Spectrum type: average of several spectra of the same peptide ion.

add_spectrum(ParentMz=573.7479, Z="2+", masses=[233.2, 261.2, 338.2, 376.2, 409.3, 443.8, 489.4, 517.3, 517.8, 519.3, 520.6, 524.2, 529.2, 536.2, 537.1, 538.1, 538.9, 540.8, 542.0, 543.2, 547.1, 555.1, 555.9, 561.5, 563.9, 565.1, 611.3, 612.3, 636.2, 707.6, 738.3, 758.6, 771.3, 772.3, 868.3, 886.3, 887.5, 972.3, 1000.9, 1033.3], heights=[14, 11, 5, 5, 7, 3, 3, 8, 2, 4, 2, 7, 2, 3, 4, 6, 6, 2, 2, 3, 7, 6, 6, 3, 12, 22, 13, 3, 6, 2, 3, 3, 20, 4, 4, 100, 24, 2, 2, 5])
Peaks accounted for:
m/z 886.3: y7
m/z 771.3: y6
m/z 233.2: a2
m/z 611.3: y5
m/z 261.2: b2
m/z 517.3: y8(2+)
m/z 524.2: y4
m/z 409.3: y3
m/z 376.2: b3
m/z 338.2: y2
m/z 772.3: y6 M+1
m/z 868.3: y7-H2O
m/z 738.3: b6
m/z 443.8: y7(2+)
m/z 612.3: y5 M+1
m/z 536.2: b4
m/z 972.3: b8
Hits:
1. LFDC[+57.0215]SDAYR - secure
Modified residues: carbamidomethylation on C4
Elemental formula: C49H71N13O17S
Calculated monoisotopic mass: 1145.4812 Da
Explained intensity: 61%
Bonds covered: 8 of 8
Source protein: DNA-directed RNA polymerase II subunit RPB2 (rpb2, Q02061)
Residues: 1140-1148
Organism: Schizosaccharomyces pombe
Stretches of unproven order: none

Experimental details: The biological source of the sample is Schizosaccharomyces pombe. Fragmentation method: CID. The fragment scans are low resolution (about ±0.5 m/z).